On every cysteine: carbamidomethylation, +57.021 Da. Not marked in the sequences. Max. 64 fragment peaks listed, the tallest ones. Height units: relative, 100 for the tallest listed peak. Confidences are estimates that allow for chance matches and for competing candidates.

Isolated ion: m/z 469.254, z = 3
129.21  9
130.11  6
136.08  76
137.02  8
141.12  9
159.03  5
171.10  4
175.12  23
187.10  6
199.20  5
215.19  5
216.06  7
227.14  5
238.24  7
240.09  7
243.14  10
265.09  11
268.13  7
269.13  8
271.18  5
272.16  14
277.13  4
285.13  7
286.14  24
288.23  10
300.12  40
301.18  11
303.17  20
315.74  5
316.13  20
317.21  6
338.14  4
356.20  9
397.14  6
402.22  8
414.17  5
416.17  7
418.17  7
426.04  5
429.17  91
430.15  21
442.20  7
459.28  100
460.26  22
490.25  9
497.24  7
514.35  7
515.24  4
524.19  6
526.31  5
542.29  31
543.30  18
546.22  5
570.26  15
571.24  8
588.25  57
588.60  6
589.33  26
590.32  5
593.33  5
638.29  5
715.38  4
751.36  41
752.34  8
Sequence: IWELIYEGVQR, probability 0.99
Modifications: none | Calculated monoisotopic mass: 1404.7402 Da | Explained intensity: 62% | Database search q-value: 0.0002 | Protein match: AMP-dependent synthetase and ligase (Tery_1829, Q114I9)
What each peak is: y4 at 459.28 | b3 at 429.17 | immonium Y at 136.08 | y5 at 588.25 | y6 at 751.36 | b2 at 300.12 | b4 at 542.29 | y1 at 175.12 | y4 13C at 460.26 | b3 13C at 430.15 | y2 at 303.17 | y5-H2O at 570.26 | a2 at 272.16 | y3 at 402.22 | y6 13C at 752.34 | y2-H2O at 285.13 | y4-NH3 at 442.20 | immonium W at 159.03

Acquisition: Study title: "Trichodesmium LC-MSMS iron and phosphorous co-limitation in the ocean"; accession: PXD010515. The sample comes from Trichodesmium erythraeum IMS101. The sample: strain: IMS101. Proteins were proteolysed with trypsin. MS instrument: Orbitrap Fusion. Fragment m/z values are accurate only to about 0.5.